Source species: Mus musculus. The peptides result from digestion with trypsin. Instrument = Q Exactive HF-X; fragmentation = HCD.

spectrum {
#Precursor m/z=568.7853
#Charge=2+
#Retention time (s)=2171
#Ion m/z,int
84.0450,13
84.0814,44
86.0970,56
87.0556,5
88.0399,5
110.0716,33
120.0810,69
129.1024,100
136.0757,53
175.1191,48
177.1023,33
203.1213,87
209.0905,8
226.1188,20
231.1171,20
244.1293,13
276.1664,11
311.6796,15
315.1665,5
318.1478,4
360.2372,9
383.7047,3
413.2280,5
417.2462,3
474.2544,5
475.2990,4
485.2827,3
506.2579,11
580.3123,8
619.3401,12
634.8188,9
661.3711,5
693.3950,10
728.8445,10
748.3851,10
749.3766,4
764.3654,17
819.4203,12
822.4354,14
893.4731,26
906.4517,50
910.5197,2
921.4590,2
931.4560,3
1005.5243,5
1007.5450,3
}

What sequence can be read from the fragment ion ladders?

Since the precursor at m/z 568.7853 has charge 2+, its neutral mass is 1135.556 Da.

The y series goes from the C-terminus, and its starting value is water plus a proton (19.018):
y1 175.1191: +156.1013 = R
y2 276.1664: +101.0473 = T
y4 506.2579: +230.0915 = tentatively E + T, or M + V, order unknown
y5 619.3401: +113.0822 = L/I
y6 748.3851: +129.0450 = E
y7 819.4203: +71.0352 = A
y8 906.4517: +87.0314 = S
y9 1005.5243: +99.0726 = V
Step from the final y ion to the whole peptide (MH+): 131.04 = M

In the b series, reading runs from the N-terminus and begins at a proton (1.007):
b2 231.1171: +230.1098 = tentatively E + T, or M + V, order unknown
b3 318.1478: +87.0307 = S

Together the steps give MVSAEL[230.0915]TR, with each open stretch written as its mass. Leu and Ile weigh the same, so both are written L.

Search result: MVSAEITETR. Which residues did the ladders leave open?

The gap of 230.0915 is TE, calculated 230.090.
Whole peptide: calculated 1135.554 Da, measured 1135.556.

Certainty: 99%
Identified fragments: [(84.0450, "E-H2O immonium"), (86.0970, "L/I immonium"), (175.1191, "y1"), (203.1213, "a2"), (231.1171, "b2"), (276.1664, "y2"), (318.1478, "b3"), (506.2579, "y4"), (619.3401, "y5"), (748.3851, "y6"), (819.4203, "y7"), (906.4517, "y8"), (1005.5243, "y9")]